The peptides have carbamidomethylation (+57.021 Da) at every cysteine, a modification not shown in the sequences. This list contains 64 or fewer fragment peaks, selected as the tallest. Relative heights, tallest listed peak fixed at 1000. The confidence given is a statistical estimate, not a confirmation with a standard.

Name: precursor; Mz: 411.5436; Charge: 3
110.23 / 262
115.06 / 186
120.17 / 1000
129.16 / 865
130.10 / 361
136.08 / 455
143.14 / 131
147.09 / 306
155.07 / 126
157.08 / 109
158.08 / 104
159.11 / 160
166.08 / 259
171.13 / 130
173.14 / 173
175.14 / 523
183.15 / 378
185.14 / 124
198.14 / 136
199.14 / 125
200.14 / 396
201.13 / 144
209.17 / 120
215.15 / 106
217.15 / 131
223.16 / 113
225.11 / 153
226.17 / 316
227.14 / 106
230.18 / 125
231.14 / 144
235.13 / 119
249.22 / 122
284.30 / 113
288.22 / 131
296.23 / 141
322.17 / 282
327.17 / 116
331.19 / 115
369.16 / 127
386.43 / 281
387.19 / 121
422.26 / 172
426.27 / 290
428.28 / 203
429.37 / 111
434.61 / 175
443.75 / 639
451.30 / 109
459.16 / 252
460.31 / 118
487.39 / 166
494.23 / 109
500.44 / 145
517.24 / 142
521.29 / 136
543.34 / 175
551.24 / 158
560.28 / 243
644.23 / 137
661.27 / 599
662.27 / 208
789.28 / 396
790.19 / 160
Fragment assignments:
| m/z | ion |
|---|---|
| 120.17 | imm. F |
| 443.75 | y7²⁺ |
| 661.27 | y5 |
| 175.14 | y1 |
| 200.14 | b2 |
| 789.28 | y6 |
| 426.27 | b4-H2O |
| 322.17 | y2 |
| 110.23 | imm. H |
| 459.16 | y3 |
| 560.28 | y4 |
| 662.27 | y5+i |
| 790.19 | y6+i |
| 517.24 | y8²⁺ |
| 331.19 | y5²⁺ |
| 157.08 | y1-H2O |
Candidate: AQFPQTTHFR, probability 99%
Modified residues: none
Formula: C56H81N17O15
Theoretical neutral mass: 1231.6098 Da
Explained intensity: 39%
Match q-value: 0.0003
From protein: Retrovirus-related Gag polyprotein from transposon 297 (gag, P20828)
Residues: 294-303
Protein's organism: Drosophila melanogaster
Precursor neutral mass: 1231.609 Da
Stretches of unproven order: A1-Q2

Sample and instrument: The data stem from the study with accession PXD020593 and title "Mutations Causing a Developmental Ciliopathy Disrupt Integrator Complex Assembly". The study covers Drosophila melanogaster and Homo sapiens. Recorded for this sample: strain: S2. Protein digestion was performed with trypsin. Recorded on Orbitrap Fusion. Expect fragment mass errors of up to 0.5 m/z.